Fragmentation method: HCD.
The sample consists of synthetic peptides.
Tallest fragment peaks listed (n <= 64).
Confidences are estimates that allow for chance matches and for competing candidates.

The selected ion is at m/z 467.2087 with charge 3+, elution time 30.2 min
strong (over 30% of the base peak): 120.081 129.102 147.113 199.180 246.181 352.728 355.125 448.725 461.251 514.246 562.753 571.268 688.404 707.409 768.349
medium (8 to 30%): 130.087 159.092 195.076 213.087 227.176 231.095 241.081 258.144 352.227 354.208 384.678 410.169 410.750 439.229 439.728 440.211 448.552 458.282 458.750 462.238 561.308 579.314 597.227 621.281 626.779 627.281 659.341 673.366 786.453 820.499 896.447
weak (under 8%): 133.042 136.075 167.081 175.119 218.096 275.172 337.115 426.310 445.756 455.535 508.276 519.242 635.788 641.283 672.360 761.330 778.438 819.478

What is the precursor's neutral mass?
M = (m/z − 1.00728) × 3 = 1398.604 Da.

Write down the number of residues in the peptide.
A total of 10 residues.

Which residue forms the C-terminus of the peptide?
Lysine, symbol K.

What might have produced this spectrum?
EENMKFC(+57.02)WQK
ID confidence: 0.99

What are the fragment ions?
120.081 → imm(F)
129.102 → y1-H2O
130.087 → y1-NH3
133.042 → imm(C(cam))
147.113 → y1
159.092 → imm(W)
231.095 → a2
241.081 → b2-H2O
258.144 → y2-NH3
275.172 → y2
355.125 → b3-H2O
384.678 → y5++
440.211 → y6-NH3++
448.725 → y6++
461.251 → y3
514.246 → y7++
562.753 → y8-NH3++
571.268 → y8++
621.281 → y4
626.779 → y9-H2O++
627.281 → y9-NH3++
635.788 → y9++
761.330 → b6-H2O
768.349 → y5
896.447 → y6

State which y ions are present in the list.
y1, y2, y3, y4, y5, y6, y7, y8 and y9.

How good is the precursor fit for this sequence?
The calculated m/z equals 467.2093; accordingly, the error equals -1.3 ppm.

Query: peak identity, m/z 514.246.
The peak at m/z 514.246 comes from y7++, that is, the last 7 residues (MKFCWQK), charge 2+.